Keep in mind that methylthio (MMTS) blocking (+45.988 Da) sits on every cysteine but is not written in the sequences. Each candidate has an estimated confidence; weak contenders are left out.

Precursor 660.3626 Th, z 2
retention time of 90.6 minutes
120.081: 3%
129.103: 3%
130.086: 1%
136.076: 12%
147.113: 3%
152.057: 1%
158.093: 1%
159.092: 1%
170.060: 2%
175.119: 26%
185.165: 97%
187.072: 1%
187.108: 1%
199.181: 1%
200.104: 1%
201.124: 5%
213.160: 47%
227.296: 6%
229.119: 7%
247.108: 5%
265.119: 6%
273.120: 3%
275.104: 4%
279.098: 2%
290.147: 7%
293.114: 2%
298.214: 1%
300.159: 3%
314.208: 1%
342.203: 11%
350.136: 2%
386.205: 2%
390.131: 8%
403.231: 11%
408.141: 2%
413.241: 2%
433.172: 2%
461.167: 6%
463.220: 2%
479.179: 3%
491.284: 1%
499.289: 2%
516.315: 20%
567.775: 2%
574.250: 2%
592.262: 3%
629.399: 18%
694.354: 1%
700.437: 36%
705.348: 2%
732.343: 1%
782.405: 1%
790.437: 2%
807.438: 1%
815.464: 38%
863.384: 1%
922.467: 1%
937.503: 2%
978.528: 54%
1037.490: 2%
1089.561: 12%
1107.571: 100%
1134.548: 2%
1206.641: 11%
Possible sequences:
* LVEYDALLLDR (prob. 99%)
Modifications: none
Chemical formula: C60H98N14O19
Precursor error: -2.0 ppm
Intensity explained: 90%
Cleavages seen: 10 of 10
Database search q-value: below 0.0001
Neutral mass: 1318.711 Da
Stretches of unproven order: none
Matched peaks: [(175.12, "y1"), (290.15, "y2"), (403.23, "y3"), (516.32, "y4"), (629.40, "y5"), (700.44, "y6"), (815.46, "y7"), (978.53, "y8"), (1107.57, "y9"), (1206.64, "y10"), (213.16, "b2"), (342.20, "b3"), (158.09, "y1-NH3"), (273.12, "y2-NH3"), (386.21, "y3-NH3"), (499.29, "y4-NH3"), (1089.56, "y9-H2O"), (185.17, "a2"), (314.21, "a3"), (187.07, "int DA"), (201.12, "int VE-CO"), (229.12, "int VE"), (265.12, "int EY-CO"), (275.10, "int EY-H2O"), (279.10, "int YD"), (293.11, "int EY"), (298.21, "int ALL"), (350.14, "int YDA"), (390.13, "int EYD-H2O"), (408.14, "int EYD"), (413.24, "int DALL"), (463.22, "int YDAL"), (479.18, "int EYDA"), (136.08, "imm. Y")]

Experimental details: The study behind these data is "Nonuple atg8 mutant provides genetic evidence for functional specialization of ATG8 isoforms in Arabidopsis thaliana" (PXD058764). The sample originates from Arabidopsis thaliana. Sample details: strain: Col-0; material: seedlings, 7-day-old; extract: streptavidin pull-down of biotinylated proteins, on-bead trypsin digest. Digestion: trypsin. For these measurements the instrument was Orbitrap Exploris 480 and fragmentation was done by HCD.